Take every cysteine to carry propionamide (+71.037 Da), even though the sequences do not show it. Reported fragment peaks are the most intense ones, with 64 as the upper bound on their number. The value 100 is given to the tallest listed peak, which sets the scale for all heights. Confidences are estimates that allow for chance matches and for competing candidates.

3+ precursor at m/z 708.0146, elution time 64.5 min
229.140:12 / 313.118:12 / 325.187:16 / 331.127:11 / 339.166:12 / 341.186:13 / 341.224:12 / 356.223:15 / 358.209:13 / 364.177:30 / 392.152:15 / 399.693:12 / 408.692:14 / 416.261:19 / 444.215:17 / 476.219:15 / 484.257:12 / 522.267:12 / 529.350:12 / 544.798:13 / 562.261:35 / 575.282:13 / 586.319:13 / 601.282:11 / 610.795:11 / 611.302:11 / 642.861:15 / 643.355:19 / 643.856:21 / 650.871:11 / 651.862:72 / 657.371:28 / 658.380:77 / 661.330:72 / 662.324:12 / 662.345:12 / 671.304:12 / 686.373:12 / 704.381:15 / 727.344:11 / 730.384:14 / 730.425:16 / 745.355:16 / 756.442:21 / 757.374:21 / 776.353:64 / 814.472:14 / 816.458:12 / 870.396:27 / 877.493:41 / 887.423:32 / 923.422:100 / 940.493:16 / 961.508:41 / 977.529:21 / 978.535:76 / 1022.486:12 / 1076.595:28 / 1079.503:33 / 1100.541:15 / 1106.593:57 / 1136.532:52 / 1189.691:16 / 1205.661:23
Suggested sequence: R[Deamidated]GTGGVDTAAVGGVFDVSNADR (0.30); or something unlisted (0.70)
Peak annotations: 562.261 (y_5); 661.330 (y_6); 776.353 (y_7); 923.422 (y_8); 1022.486 (y_9); 1079.503 (y_10); 1136.532 (y_11); 745.355 (b_8); 408.692 (b_9(2+)); 887.423 (b_10); 444.215 (b_10(2+)); 522.267 (b_12(2+)); 1100.541 (b_13); 727.344 (b_8-H2O); 364.177 (b_8-H2O(2+)); 399.693 (b_9-H2O(2+)); 870.396 (b_10-NH3)

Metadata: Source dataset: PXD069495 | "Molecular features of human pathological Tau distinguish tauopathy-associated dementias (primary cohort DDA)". Sample organism: Homo sapiens. The sample: material: cerebral cortex; clinical group: Alzheimer disease; extract: sarkosyl-insoluble fraction. Proteolysis was carried out with trypsin. Mass spectrometer used: timsTOF Pro.